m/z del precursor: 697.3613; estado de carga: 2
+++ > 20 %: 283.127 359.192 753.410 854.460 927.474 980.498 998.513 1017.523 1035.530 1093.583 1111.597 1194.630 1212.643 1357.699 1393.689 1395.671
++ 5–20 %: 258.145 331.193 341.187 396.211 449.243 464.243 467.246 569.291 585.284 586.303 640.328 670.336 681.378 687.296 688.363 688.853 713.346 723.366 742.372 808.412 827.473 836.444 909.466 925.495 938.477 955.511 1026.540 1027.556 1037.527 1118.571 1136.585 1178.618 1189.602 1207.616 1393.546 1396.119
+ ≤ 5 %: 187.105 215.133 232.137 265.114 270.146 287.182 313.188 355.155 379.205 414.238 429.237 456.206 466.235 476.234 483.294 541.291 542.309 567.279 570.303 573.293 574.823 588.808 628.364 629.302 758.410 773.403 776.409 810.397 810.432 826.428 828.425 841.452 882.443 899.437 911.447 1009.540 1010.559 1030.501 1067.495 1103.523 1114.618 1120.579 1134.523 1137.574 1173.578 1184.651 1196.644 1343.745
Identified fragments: 283.127 [y2], 396.211 [y3], 467.246 [y4], 681.378 [y5], 938.477 [y7], 1035.530 [y8], 1136.585 [y9], 1207.616 [y10], 187.105 [b2], 258.145 [b3], 359.192 [b4], 585.284 [b6], 713.346 [b7], 927.474 [b8], 464.243 [b8^2], 998.513 [b9], 1111.597 [b10], 1212.643 [b11], 265.114 [y2-18], 449.243 [y4-18], 1017.523 [y8-18], 1118.571 [y9-18], 1189.602 [y10-18], 341.187 [b4-18], 567.279 [b6-18], 909.466 [b8-18], 980.498 [b9-18], 1093.583 [b10-18], 1194.630 [b11-18], 331.193 [a4], 1184.651 [a11], 688.363 [precursor-18^2], 688.853 [precursor-17^2], 270.146 [ATP internal], 456.206 [TPEQ internal], 569.291 [PEQK[+86.0368] internal], 640.328 [PEQK[+86.0368]A internal], 753.410 [PEQK[+86.0368]AL internal]
Top hit: SVATPEQK[+86.0368]ALTY
Confidence in the match: 90%
Mods: hydroxyisobutyrylation on K8
Formula: C62H100N14O22
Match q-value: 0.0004
Protein match: Glutathione hydrolase 1 proenzyme (Ggt1, Q60928)
Position in protein: 301-312
Measured neutral mass: 1392.708 Da
Stretches of unproven order: S1-V2

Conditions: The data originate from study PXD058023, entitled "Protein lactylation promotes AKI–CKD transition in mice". In terms of species, the sample is from Mus musculus. Recorded for this sample: material: kidney. The protease used was trypsin. Acquired on timsTOF Pro. The software merged each recognised isotope cluster into one peak at charge 1.